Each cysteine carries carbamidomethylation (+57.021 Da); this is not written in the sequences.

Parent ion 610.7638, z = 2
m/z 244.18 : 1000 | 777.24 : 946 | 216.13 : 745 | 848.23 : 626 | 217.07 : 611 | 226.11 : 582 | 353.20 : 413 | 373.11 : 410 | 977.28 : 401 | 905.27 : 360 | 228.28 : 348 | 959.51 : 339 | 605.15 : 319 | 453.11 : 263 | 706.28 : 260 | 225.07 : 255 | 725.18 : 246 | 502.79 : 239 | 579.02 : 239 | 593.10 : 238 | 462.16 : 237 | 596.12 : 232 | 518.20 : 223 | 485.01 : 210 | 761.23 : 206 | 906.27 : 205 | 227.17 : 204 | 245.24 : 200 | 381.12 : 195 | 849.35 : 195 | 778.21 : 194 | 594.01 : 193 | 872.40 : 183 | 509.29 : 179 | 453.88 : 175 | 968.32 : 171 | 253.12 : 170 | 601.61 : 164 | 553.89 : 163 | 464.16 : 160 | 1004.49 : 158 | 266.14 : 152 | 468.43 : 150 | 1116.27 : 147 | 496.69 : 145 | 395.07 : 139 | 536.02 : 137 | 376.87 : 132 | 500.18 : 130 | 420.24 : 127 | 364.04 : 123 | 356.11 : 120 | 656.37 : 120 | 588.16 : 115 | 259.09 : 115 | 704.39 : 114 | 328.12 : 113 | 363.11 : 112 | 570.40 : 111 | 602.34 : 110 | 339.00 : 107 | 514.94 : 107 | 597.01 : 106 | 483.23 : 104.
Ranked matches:
  NEESGVSHQFS, almost certain, 99%
Modifications: none
Molecular formula: C50H73N15O21
Error: +2.0 ppm
Backbone bonds with an ion: 9 of 10
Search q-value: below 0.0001
Source protein: Stress response UPF0229 protein YhbH (yhbH, P45742)
Protein positions: 382-392
Measured neutral mass: 1219.513 Da
Fragment matches: 253.12 (y2), 381.12 (y3), 518.20 (y4), 605.15 (y5), 704.39 (y6), 761.23 (y7), 848.23 (y8), 977.28 (y9), 553.89 (y10(2+)), 244.18 (b2), 373.11 (b3), 968.32 (b9), 363.11 (y3-H2O), 364.04 (y3-NH3), 226.11 (b2-H2O), 356.11 (b3-NH3), 216.13 (a2), 500.18 (y4-H2O or b5-NH3), 588.16 (y5-NH3 or a6), 601.61 (precursor-H2O(2+)), 849.35 (y8 isotope)

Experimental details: The sample originates from Bacillus subtilis subsp. subtilis NCIB 3610 = ATCC 6051 = DSM 10. Recorded for this sample: strain: NCIB 3610; material: pellicle biofilm cells; time: 32 h. Enzymatic digestion was performed using trypsin. Method used for fragmentation: HCD. Expect fragment mass errors of up to 0.5 m/z.